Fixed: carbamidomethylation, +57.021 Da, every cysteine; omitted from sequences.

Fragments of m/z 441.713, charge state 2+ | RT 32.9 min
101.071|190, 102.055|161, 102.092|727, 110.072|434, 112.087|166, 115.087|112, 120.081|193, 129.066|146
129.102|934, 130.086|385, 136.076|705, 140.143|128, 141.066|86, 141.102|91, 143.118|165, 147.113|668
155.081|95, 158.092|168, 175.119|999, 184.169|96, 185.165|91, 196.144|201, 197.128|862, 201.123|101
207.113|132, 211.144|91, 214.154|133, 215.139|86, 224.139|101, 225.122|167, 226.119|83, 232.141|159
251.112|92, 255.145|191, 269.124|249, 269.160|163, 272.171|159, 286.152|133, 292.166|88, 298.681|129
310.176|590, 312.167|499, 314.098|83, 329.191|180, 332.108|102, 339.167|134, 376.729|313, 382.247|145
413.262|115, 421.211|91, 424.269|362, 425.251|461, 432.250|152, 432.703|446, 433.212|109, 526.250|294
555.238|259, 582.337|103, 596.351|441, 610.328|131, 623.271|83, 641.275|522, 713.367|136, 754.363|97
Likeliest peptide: QLDSEYK (prob. 99%)
Modifications: none | Molecular formula: C38H59N9O15 | Explained intensity: 36% | Bonds covered: 5 of 6 | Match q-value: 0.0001 | Organism: Mus musculus | Order not shown by the fragments: S4-E5
Marked peaks: a1 = 101.07 | imm(E) = 102.06 | y1-H2O = 129.10 | y1-NH3 = 130.09 | imm(Y) = 136.08 | y1 = 147.11 | a2 = 214.15 | b2-H2O = 224.14 | b2-NH3 = 225.12 | y2-H2O = 292.17 | y2 = 310.18 | int. DSE-H2O = 314.10 | int. DSE = 332.11 | b3-H2O = 339.17 | y3-H2O = 421.21 | y4 = 526.25 | b5-H2O = 555.24 | y5-H2O = 623.27 | y5 = 641.28 | y6 = 754.36

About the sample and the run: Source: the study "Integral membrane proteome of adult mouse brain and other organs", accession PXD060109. Source species: Mus musculus. Conditions of this sample: genotype: wild type; material: spleen; extract: integral membrane fraction (carbonate-extracted); time: adult. Enzyme: trypsin.